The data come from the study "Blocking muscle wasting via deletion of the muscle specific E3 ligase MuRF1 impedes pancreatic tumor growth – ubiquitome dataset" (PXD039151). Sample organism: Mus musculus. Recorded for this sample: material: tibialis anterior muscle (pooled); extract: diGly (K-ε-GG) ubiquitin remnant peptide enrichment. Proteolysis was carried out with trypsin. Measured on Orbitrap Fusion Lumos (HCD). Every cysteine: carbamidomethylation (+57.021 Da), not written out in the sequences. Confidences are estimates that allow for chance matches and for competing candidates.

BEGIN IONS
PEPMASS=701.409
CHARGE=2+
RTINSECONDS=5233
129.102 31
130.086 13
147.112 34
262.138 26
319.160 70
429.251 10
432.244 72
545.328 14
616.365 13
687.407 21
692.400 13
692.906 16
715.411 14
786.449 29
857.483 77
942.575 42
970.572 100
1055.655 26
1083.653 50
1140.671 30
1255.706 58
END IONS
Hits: not identified
Observed mass: 1400.803 Da